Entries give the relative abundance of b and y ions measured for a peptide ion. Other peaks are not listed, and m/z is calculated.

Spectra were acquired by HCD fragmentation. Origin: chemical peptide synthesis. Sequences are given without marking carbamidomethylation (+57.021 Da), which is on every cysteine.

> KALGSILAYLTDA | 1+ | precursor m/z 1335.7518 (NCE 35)
1246.704 / 12 = b12,
1131.677 / 14 = b11,
1030.630 / 49 = b10,
917.545 / 84 = b9,
754.482 / 100 = b8,
683.445 / 76 = b7,
582.277 / 4 = y5,
570.361 / 72 = b6,
457.277 / 31 = b5,
419.214 / 4 = y4,
370.245 / 11 = b4,
313.223 / 24 = b3,
306.130 / 6 = y3,
205.082 / 2 = y2,
200.139 / 4 = b2

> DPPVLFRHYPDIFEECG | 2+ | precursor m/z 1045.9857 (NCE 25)
1878.884 / 1 = y15,
1855.901 / 1 = b15,
1781.832 / 1 = y14,
1726.859 / 1 = b14,
1682.763 / 1 = y13,
1597.816 / 1 = b13,
1569.679 / 1 = y12,
1450.748 / 2 = b12,
1422.611 / 1 = y11,
1337.664 / 3 = b11,
1266.510 / 1 = y10,
1222.637 / 4 = b10,
1129.451 / 3 = y9,
1125.584 / 8 = b9,
1008.470 / 2 = b16^2,
988.472 / 100 = y16^2,
966.387 / 11 = y8,
962.521 / 2 = b8,
939.946 / 5 = y15^2,
928.454 / 5 = b15^2,
863.933 / 4 = b14^2,
841.885 / 1 = y13^2,
825.462 / 1 = b7,
799.412 / 2 = b13^2,
754.308 / 3 = y6,
725.878 / 2 = b12^2,
669.336 / 3 = b11^2,
641.224 / 4 = y5,
611.822 / 3 = b10^2,
563.296 / 1 = b9^2,
522.292 / 1 = b5,
494.155 / 1 = y4,
409.208 / 1 = b4,
365.113 / 3 = y3,
310.140 / 1 = b3,
236.070 / 6 = y2,
213.087 / 1 = b2

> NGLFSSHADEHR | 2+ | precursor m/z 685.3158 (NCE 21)
1085.476 / 87 = y9,
1058.454 / 48 = b10,
938.407 / 99 = y8,
929.411 / 42 = b9,
543.242 / 100 = y9^2,
441.220 / 58 = y3,
312.178 / 58 = y2,
285.156 / 70 = b3,
172.072 / 30 = b2

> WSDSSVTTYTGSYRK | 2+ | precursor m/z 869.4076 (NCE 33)
1551.729 / 19 = y14,
1464.697 / 17 = y13,
1349.670 / 15 = y12,
1262.638 / 22 = y11,
1175.605 / 33 = y10,
1076.537 / 100 = y9,
975.489 / 48 = y8,
874.442 / 37 = y7,
776.368 / 11 = y14^2,
732.852 / 6 = y13^2,
711.378 / 31 = y6,
662.278 / 6 = b6,
610.331 / 16 = y5,
476.178 / 7 = b4,
389.146 / 9 = b3,
274.119 / 8 = b2,
147.113 / 5 = y1

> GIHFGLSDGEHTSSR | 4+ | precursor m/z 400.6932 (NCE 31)
773.354 / 13 = y7,
625.346 / 21 = b6,
587.290 / 48 = y5,
512.262 / 55 = b5,
488.210 / 96 = y9^2,
455.240 / 11 = b4,
450.231 / 74 = y4,
444.694 / 76 = y8^2,
387.180 / 100 = y7^2,
349.183 / 30 = y3,
308.172 / 23 = b3,
294.148 / 58 = y5^2,
262.151 / 16 = y2,
175.119 / 34 = y1,
171.113 / 12 = b2

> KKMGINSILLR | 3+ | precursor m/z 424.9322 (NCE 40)
1016.592 / 1 = y9,
885.552 / 2 = y8,
759.418 / 3 = b7,
715.446 / 10 = y6,
672.386 / 1 = b6,
601.403 / 27 = y5,
558.343 / 4 = b5,
514.371 / 23 = y4,
445.259 / 4 = b4,
401.287 / 100 = y3,
388.238 / 1 = b3,
288.203 / 33 = y2,
257.197 / 4 = b2,
201.147 / 1 = y3^2,
175.119 / 67 = y1,
129.102 / 24 = b2^2

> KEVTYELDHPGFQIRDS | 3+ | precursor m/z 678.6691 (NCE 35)
1413.676 / 2 = y12,
1284.633 / 4 = y11,
1171.549 / 8 = y10,
1115.537 / 3 = b9,
1056.522 / 18 = y9,
978.478 / 9 = b8,
953.453 / 8 = y16^2,
919.463 / 100 = y8,
888.931 / 11 = y15^2,
839.397 / 12 = y14^2,
822.410 / 28 = y7,
788.873 / 7 = y13^2,
765.389 / 10 = y6,
750.367 / 3 = b6,
707.341 / 3 = y12^2,
642.820 / 4 = y11^2,
621.324 / 3 = b5,
618.321 / 8 = y5,
586.278 / 4 = y10^2,
558.272 / 2 = b9^2,
528.765 / 6 = y9^2,
490.262 / 5 = y4,
460.235 / 21 = y8^2,
458.261 / 2 = b4,
377.178 / 5 = y3,
357.213 / 8 = b3,
258.145 / 6 = b2,
106.050 / 1 = y1

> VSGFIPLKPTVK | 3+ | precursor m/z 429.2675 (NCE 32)
895.598 / 6 = y8,
782.513 / 100 = y7,
685.461 / 8 = y6,
593.863 / 6 = y11^2,
572.377 / 15 = y5,
550.347 / 2 = y10^2,
448.302 / 4 = y8^2,
444.282 / 54 = y4,
391.760 / 36 = y7^2,
391.198 / 1 = b4,
347.229 / 2 = y3,
246.181 / 4 = y2,
187.108 / 8 = b2,
147.113 / 8 = y1

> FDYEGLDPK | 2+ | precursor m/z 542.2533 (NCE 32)
936.431 / 13 = y8,
840.341 / 1 = b7,
821.404 / 27 = y7,
725.314 / 1 = b6,
658.341 / 13 = y6,
612.230 / 1 = b5,
555.209 / 2 = b4,
529.298 / 22 = y5,
472.277 / 1 = y4,
426.166 / 5 = b3,
411.206 / 1 = y7^2,
359.193 / 5 = y3,
263.103 / 27 = b2,
244.166 / 100 = y2,
147.113 / 7 = y1